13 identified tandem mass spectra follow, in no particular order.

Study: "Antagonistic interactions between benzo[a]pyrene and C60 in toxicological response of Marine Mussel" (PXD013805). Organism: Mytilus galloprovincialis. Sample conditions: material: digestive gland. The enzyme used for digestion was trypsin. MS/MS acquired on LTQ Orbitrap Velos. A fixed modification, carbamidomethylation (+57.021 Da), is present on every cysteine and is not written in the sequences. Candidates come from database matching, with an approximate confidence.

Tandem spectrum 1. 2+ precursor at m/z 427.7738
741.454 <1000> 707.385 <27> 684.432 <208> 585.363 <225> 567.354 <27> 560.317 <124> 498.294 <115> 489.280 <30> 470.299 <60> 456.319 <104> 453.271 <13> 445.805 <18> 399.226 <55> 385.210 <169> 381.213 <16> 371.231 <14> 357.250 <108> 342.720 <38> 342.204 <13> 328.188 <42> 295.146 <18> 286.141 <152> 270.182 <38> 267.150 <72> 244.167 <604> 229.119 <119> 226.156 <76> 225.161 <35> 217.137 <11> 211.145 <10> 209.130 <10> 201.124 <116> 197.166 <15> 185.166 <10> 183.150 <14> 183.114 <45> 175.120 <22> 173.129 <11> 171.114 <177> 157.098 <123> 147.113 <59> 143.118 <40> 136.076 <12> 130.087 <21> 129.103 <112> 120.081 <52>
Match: IGVEVLPK, probability 99%
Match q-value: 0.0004
Protein: Adenosylhomocysteinase (MGAL_10B091492, A0A8B6DSL8)
Order not fixed by the main ion series: none
Fragment matches: y(1)-H2O 129.103; y(1)-NH3 130.087; a(2) 143.118; y(1) 147.113; GV internal 157.098; b(2) 171.114; LP-CO internal 183.150; VE-CO internal 201.124; LP internal 211.145; y(2)-H2O 226.156; VE internal 229.119; y(2) 244.167; b(3) 270.182; GVE internal 286.141; VEV internal 328.188; EVL internal 342.204; y(6)^2+ 342.720; y(3) 357.250; y(7)^2+ 371.231; b(4)-H2O 381.213; GVEV internal 385.210; b(4) 399.226; y(4) 456.319; a(5) 470.299; b(5) 498.294; y(5)-H2O 567.354; y(5) 585.363; y(6) 684.432; y(7) 741.454

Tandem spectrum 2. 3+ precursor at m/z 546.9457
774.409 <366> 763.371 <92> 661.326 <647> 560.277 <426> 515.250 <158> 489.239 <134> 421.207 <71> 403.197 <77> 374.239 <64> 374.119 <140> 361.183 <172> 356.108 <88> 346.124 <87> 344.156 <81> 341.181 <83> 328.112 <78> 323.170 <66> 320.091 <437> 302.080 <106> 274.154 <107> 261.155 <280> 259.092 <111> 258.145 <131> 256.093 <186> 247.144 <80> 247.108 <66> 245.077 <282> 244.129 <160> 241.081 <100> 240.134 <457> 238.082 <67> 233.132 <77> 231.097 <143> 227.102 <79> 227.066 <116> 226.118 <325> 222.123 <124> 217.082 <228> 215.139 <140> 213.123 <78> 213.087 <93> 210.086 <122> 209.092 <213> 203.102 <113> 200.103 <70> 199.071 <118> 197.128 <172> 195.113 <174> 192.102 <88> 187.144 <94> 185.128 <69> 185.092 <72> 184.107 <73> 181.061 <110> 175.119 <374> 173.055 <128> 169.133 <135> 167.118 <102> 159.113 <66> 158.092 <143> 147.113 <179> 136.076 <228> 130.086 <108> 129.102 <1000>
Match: IKEKYTEDEELNK, probability 90%
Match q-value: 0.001
Order not fixed by the main ion series: K2-E10
Fragment matches: y(1)-H2O 129.102; y(1)-NH3 130.086; immonium Y 136.076; y(1) 147.113; y(2)-NH3 244.129; y(2) 261.155; y(3) 374.239; y(12)^2+ 763.371

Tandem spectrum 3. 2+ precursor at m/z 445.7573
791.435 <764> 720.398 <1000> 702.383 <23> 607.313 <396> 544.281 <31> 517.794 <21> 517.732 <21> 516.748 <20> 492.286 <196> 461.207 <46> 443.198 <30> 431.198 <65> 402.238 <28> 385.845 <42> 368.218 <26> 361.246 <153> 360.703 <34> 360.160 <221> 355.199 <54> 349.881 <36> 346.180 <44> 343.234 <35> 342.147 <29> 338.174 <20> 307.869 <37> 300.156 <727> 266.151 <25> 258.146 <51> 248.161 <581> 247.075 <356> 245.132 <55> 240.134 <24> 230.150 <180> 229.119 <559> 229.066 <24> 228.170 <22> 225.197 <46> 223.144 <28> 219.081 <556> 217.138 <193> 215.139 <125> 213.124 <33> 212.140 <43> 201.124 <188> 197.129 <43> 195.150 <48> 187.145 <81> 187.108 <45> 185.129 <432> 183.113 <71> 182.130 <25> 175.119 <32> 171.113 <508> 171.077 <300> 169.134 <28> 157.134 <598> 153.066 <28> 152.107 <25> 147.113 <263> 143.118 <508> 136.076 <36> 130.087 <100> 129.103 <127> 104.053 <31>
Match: VAIDMLTK, probability 99%
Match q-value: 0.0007
Order not fixed by the main ion series: none
Fragment matches: immonium M 104.053; y(1)-H2O 129.103; y(1)-NH3 130.087; a(2) 143.118; y(1) 147.113; AI-CO internal 157.134; b(2) 171.113; AI internal 185.129; LT-CO internal 187.145; LT-H2O internal 197.129; ID-CO internal 201.124; LT internal 215.139; ML-CO internal 217.138; DM-CO internal 219.081; ID internal 229.119; y(2)-H2O 230.150; ML internal 245.132; DM internal 247.075; y(2) 248.161; AID internal 300.156; y(3)-H2O 343.234; MLT internal 346.180; IDM internal 360.160; y(6)^2+ 360.703; y(3) 361.246; AIDM internal 431.198; DMLT internal 461.207; y(4) 492.286; y(5) 607.313; y(6)-H2O 702.383; y(6) 720.398; y(7) 791.435

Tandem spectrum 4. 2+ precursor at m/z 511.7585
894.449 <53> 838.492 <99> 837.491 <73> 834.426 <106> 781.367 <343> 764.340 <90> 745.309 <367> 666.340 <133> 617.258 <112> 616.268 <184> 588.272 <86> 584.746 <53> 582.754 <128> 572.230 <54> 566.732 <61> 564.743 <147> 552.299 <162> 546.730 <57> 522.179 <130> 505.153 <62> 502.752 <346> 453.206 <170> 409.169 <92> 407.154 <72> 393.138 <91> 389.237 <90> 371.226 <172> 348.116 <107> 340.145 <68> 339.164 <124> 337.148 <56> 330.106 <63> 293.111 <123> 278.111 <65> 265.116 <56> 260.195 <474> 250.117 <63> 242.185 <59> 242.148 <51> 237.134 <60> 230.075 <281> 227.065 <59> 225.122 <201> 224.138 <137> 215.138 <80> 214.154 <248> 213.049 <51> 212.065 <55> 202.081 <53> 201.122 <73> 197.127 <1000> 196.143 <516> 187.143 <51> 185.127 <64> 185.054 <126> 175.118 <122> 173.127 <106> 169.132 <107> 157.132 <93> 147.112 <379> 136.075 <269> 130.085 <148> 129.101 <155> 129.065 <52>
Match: QLDNYEIK, probability 99%
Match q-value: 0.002
Protein: Heterogeneous nuclear ribonucleoprotein R (MGAL_10B033442, A0A8B6EPK5)
Order not fixed by the main ion series: none
Fragment matches: y(1)-H2O 129.101; y(1)-NH3 130.085; immonium Y 136.075; y(1) 147.112; DN-CO internal 202.081; a(2) 214.154; b(2)-H2O 224.138; b(2)-NH3 225.122; DN internal 230.075; b(2) 242.148; y(2)-H2O 242.185; NY-CO internal 250.117; y(2) 260.195; YE-CO internal 265.116; NY internal 278.111; YE internal 293.111; b(3)-H2O 339.164; b(3)-NH3 340.145; y(3)-H2O 371.226; y(3) 389.237; DNY internal 393.138; NYE internal 407.154; b(4)-H2O 453.206; p-H2O^2+ 502.752; DNYE internal 522.179; y(4) 552.299; b(5)-H2O 616.268; b(5)-NH3 617.258; y(5) 666.340; b(6)-H2O 745.309; y(6)-NH3 764.340; y(6) 781.367; y(7) 894.449

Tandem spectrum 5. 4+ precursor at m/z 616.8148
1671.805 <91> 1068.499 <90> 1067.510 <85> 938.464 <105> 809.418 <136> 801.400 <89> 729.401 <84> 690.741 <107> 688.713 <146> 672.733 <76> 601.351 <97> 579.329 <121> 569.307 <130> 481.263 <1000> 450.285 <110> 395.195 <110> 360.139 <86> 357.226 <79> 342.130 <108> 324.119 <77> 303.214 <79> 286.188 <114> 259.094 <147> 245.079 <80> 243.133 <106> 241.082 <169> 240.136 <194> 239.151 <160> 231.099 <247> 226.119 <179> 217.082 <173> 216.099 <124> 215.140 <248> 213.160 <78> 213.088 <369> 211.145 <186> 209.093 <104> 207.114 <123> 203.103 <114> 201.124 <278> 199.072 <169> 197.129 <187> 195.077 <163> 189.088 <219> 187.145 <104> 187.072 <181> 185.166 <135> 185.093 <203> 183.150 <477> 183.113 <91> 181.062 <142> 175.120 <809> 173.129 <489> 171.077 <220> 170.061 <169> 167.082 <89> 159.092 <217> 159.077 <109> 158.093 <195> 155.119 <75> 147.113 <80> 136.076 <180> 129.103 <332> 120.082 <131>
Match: ESLTVRPDSTTPLEETEEFKR, probability 90%
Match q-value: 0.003
Protein: NADH dehydrogenase [ubiquinone] 1 beta subcomplex subunit 11, mitochondrial (MGAL_10B011800, A0A8B6FWT9)
Order not fixed by the main ion series: E1-S2, L3-L13, T16-E17
Fragment matches: immonium F 120.082; y(1)-NH3 158.093; y(1) 175.120; a(2) 189.088; b(2)-H2O 199.072; b(2) 217.082; y(2)-NH3 286.188; y(2) 303.214; TVR internal 357.226; y(3) 450.285; y(4) 579.329; y(6) 809.418; y(7) 938.464; y(8) 1067.510

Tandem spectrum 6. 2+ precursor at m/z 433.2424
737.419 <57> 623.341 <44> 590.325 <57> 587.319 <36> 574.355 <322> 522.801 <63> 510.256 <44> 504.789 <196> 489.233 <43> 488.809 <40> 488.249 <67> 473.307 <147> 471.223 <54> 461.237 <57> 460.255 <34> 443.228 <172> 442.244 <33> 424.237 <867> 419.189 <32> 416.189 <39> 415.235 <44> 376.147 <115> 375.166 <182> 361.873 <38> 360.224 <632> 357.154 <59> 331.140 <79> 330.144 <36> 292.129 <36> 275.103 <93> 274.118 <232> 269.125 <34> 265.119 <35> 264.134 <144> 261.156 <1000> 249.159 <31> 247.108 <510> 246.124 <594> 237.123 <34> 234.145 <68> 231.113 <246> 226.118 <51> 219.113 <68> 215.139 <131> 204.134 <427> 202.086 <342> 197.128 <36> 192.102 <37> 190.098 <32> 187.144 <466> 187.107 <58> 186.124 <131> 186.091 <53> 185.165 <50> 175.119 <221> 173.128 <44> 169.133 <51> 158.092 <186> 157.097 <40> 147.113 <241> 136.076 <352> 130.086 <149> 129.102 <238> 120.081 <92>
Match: QYTIVGGK, probability 99%
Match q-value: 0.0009
Order not fixed by the main ion series: none
Fragment matches: y(1)-H2O 129.102; y(1)-NH3 130.086; immonium Y 136.076; y(1) 147.113; VG internal 157.097; y(2)-H2O 186.124; y(2)-NH3 187.107; TI-CO internal 187.144; TI-H2O internal 197.128; y(2) 204.134; TI internal 215.139; YT-CO internal 237.123; YT-H2O internal 247.108; y(3) 261.156; a(2) 264.134; YT internal 265.119; b(2)-H2O 274.118; b(2)-NH3 275.103; b(2) 292.129; y(4) 360.224; b(3)-H2O 375.166; b(3)-NH3 376.147; p-H2O^2+ 424.237; y(5) 473.307; b(4)-H2O 488.249; b(4)-NH3 489.233; y(6) 574.355; b(5)-H2O 587.319; y(7) 737.419

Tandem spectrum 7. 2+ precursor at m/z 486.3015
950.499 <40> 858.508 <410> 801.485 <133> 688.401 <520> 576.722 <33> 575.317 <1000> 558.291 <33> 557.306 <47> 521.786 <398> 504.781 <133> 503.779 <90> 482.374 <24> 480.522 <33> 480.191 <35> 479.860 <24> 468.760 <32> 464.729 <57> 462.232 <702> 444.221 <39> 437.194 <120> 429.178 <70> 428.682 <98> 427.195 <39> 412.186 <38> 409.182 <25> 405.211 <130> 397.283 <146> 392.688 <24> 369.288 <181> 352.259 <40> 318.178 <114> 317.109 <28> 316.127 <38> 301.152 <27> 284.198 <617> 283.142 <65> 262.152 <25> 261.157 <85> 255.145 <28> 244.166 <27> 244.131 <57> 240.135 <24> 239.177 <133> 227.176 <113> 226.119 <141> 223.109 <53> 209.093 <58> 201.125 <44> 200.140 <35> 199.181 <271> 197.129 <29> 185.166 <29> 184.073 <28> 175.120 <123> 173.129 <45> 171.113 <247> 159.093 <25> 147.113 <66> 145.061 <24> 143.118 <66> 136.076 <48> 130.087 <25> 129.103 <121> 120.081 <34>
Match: LGLILGSGNK, probability 99%
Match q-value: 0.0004
Protein: Uncharacterized protein (MGAL_10B077658, A0A8B6E5V0)
Order not fixed by the main ion series: none
Fragment matches: y(1)-H2O 129.103; y(1)-NH3 130.087; a(2) 143.118; GS internal 145.061; y(1) 147.113; b(2) 171.113; LI-CO internal 199.181; y(5)-NH3^2+ 223.109; LI internal 227.176; y(2)-NH3 244.131; y(2) 261.157; b(3) 284.198; y(3)-NH3 301.152; GSGN internal 316.127; y(3) 318.178; a(4) 369.288; b(4) 397.283; y(4) 405.211; y(5)-H2O 444.221; y(5) 462.232; y(6)-H2O 557.306; y(6)-NH3 558.291; y(6) 575.317; y(7) 688.401; y(8) 801.485; y(9) 858.508

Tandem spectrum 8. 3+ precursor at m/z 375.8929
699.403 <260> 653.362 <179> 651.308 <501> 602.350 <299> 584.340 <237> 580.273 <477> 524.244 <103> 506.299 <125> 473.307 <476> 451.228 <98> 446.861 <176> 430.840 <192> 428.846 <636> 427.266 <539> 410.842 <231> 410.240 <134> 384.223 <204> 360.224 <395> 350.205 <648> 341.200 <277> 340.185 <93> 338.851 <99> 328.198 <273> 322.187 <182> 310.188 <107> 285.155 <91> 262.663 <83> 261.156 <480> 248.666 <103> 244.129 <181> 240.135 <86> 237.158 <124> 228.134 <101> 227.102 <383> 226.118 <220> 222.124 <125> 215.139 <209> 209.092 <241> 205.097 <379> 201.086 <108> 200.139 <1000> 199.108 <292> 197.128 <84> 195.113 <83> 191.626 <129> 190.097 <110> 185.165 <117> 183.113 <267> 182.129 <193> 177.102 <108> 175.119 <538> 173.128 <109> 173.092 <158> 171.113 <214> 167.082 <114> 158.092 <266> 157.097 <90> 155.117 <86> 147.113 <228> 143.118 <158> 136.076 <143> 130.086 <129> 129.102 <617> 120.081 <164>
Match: AKQVPELVNK, probability 99%
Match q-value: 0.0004
Protein: S-(Hydroxymethyl)glutathione dehydrogenase / alcohol dehydrogenase (MGAL_10B048881, A0A8B6HNM7)
Order not fixed by the main ion series: A1-K2
Fragment matches: y(1)-H2O 129.102; y(1)-NH3 130.086; y(1) 147.113; b(2)-H2O 182.129; b(2)-NH3 183.113; VP internal 197.128; PE-CO internal 199.108; b(2) 200.139; PE-H2O internal 209.092; PE internal 227.102; QV internal 228.134; y(4)^2+ 237.158; y(2)-NH3 244.129; y(2) 261.156; b(5)^2+ 262.663; b(3)-H2O 310.188; b(3) 328.198; PEL internal 340.185; y(6)-H2O^2+ 341.200; y(6)^2+ 350.205; y(3) 360.224; b(4)-NH3 410.240; b(4) 427.266; y(4) 473.307; y(5)-H2O 584.340; y(5) 602.350; b(6) 653.362; y(6) 699.403

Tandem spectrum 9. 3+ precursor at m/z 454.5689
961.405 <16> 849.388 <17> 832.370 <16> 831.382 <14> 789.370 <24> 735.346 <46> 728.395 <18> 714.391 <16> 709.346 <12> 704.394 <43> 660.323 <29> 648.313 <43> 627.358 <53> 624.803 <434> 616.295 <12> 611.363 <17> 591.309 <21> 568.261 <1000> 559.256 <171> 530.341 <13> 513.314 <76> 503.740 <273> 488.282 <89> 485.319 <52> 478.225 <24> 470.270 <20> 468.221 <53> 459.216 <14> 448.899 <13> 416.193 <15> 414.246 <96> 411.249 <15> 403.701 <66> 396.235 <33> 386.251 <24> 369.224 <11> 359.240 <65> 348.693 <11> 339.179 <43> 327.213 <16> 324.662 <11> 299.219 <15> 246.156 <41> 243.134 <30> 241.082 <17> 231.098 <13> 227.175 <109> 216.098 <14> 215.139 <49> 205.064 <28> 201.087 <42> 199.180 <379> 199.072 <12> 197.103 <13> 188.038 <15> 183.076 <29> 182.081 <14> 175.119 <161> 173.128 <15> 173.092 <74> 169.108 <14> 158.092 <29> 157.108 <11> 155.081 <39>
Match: LLEAEETNMRR, probability 99%
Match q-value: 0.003
Order not fixed by the main ion series: T7-R10
Fragment matches: y(1)-H2O 157.108; y(1)-NH3 158.092; EA-CO internal 173.092; y(1) 175.119; EA-H2O internal 183.076; a(2) 199.180; EA internal 201.087; LE-CO internal 215.139; TN internal 216.098; b(2) 227.175; ET internal 231.098; LE internal 243.134; y(5)^2+ 339.179; y(6)^2+ 403.701; y(7)-H2O^2+ 459.216; y(7)^2+ 468.221; y(8)^2+ 503.740; y(9)-H2O^2+ 559.256; y(9)^2+ 568.261; y(10)-NH3^2+ 616.295; y(10)^2+ 624.803; y(5)-NH3 660.323; y(6)-NH3 789.370

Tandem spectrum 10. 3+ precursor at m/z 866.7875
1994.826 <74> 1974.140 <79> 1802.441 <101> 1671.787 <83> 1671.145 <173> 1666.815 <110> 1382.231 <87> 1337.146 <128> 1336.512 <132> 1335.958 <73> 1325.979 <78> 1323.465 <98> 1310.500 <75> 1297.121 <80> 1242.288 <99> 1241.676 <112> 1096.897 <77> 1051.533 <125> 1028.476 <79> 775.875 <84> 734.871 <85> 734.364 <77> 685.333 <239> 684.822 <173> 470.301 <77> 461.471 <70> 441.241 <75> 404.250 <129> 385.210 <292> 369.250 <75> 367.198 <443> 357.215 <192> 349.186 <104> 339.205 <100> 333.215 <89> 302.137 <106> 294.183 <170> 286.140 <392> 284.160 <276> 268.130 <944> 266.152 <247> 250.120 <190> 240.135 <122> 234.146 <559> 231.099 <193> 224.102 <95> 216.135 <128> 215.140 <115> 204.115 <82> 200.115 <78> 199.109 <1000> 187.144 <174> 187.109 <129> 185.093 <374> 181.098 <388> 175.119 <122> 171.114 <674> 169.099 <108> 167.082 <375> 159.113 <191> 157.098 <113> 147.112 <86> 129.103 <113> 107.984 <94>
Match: TPSVIPTLEGDSGRDTPAAVTEAVSK, probability 90%
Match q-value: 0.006
Order not fixed by the main ion series: T1-P2, I5-E22
Fragment matches: y(1)-H2O 129.103; y(1) 147.112; PS-CO internal 157.098; SV-CO internal 159.113; PS-H2O internal 167.082; PA internal 169.099; a(2) 171.114; b(2)-H2O 181.098; PS internal 185.093; SV internal 187.109; TL-CO internal 187.144; b(2) 199.109; TL internal 215.140; y(2)-H2O 216.135; TE internal 231.099; y(2) 234.146; PAA internal 240.135; PSV-H2O internal 266.152; b(3)-H2O 268.130; PSV internal 284.160; b(3) 286.140; TEA internal 302.137; y(3) 333.215; PAAV internal 339.205; a(4) 357.215; b(4)-H2O 367.198; b(4) 385.210; y(4) 404.250

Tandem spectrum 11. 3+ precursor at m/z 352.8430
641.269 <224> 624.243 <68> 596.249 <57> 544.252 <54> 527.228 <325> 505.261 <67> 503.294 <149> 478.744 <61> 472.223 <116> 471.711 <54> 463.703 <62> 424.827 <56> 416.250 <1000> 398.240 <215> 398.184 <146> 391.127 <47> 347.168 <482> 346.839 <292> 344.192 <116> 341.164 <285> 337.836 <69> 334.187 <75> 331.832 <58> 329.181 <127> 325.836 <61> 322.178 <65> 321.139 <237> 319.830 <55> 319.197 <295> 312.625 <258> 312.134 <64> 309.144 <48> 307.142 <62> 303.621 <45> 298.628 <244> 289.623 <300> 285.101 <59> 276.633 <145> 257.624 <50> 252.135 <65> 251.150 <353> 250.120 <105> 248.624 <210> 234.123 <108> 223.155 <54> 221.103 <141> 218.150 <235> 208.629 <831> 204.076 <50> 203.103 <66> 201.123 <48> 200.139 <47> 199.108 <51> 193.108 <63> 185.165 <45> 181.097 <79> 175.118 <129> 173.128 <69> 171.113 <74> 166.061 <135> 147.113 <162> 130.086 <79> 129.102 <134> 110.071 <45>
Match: IHM(+15.99)ENPTAK, probability 99%
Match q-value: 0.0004
Protein: Vitellogenic carboxypeptidase-like protein (MGAL_10B061848, A0A8B6DLG6)
Order not fixed by the main ion series: none
Fragment matches: immonium H 110.071; y(1)-H2O 129.102; y(1)-NH3 130.086; y(1) 147.113; PT-CO internal 171.113; PT-H2O internal 181.097; PT internal 199.108; y(2)-H2O 200.139; y(2)-NH3 201.123; y(4)^2+ 208.629; y(2) 218.150; a(2) 223.155; b(2) 251.150; HM(+15.99) internal 285.101; b(5)-H2O^2+ 312.134; b(5)-NH3^2+ 312.625; y(3) 319.197; b(5)^2+ 321.139; b(3)-CH4SO 334.187; p-H2O^3+ 346.839; p-NH3^3+ 347.168; M(+15.99)EN internal 391.127; b(3) 398.184; y(4)-H2O 398.240; y(4) 416.250; y(8)-NH3^2+ 463.703; y(8)^2+ 472.223; b(4) 527.228; b(5)-NH3 624.243; b(5) 641.269

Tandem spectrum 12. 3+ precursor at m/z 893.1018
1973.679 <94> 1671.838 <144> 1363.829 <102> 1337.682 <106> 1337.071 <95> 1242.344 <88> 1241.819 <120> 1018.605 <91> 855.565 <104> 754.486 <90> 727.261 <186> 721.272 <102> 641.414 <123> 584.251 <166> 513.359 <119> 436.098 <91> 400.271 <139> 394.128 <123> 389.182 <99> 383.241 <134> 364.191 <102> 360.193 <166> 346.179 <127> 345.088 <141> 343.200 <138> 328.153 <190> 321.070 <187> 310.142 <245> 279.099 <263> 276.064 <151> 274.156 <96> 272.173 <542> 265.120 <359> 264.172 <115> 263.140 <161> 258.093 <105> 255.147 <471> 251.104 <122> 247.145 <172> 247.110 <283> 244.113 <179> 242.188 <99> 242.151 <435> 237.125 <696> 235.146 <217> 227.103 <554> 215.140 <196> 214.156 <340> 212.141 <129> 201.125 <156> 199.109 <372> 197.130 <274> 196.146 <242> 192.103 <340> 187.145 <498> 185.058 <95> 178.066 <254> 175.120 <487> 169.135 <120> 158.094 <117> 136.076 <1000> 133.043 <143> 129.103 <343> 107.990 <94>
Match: KYDCCPETYDDIVYTIQIKPR, probability 90%
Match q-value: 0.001
Order not fixed by the main ion series: K1-C5, P6-V13, Y14-T15
Fragment matches: immonium C(cam) 133.043; immonium Y 136.076; y(1)-NH3 158.094; y(1) 175.120; y(2)-NH3 255.147; a(2) 264.172; y(2) 272.173; b(2)-H2O 274.156; PET-H2O internal 310.142; PET internal 328.153; TIQ internal 343.200; VYT-H2O internal 346.179; VYT internal 364.191; y(3)-NH3 383.241; b(3)-H2O 389.182; YDD internal 394.128; y(3) 400.271; DCC internal 436.098; y(4) 513.359; y(5) 641.414; PETYDD internal 721.272; b(5) 727.261; y(6) 754.486; y(8) 1018.605

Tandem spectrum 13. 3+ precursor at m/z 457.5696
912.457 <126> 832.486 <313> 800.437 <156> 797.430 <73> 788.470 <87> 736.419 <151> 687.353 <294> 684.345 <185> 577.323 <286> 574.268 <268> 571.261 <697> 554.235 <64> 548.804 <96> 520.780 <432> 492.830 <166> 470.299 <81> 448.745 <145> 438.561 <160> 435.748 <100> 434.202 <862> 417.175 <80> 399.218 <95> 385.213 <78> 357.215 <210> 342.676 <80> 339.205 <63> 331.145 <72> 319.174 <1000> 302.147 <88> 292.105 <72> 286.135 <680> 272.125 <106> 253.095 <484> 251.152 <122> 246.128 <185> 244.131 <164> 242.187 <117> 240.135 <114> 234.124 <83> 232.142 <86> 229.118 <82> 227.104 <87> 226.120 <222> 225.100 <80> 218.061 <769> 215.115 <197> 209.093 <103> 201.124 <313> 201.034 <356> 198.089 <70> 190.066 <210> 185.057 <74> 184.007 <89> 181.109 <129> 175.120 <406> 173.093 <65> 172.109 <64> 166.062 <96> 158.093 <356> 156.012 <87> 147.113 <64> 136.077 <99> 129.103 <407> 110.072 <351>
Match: GCIKDIIHDSGR, probability 99%
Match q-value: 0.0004
Protein: Large ribosomal subunit protein uL2 (MGAL_10B002447, A0A8B6C5C7)
Order not fixed by the main ion series: none
Fragment matches: immonium H 110.072; y(1)-NH3 158.093; y(1) 175.120; a(2) 190.066; DI-CO internal 201.124; y(4)-NH3^2+ 209.093; y(2)-NH3 215.115; b(2) 218.061; HD-CO internal 225.100; DI internal 229.118; y(2) 232.142; IK internal 242.187; KD internal 244.131; IH internal 251.152; HD internal 253.095; y(5)^2+ 286.135; y(3)-NH3 302.147; y(3) 319.174; b(3) 331.145; y(6)^2+ 342.676; IKD internal 357.215; y(7)^2+ 399.218; y(4)-NH3 417.175; y(4) 434.202; y(11)^3+ 438.561; IKDI internal 470.299; y(9)^2+ 520.780; y(5)-NH3 554.235; y(5) 571.261; b(5) 574.268; y(10)^2+ 577.323; y(6) 684.345; b(6) 687.353; y(7) 797.430; b(7) 800.437; y(8) 912.457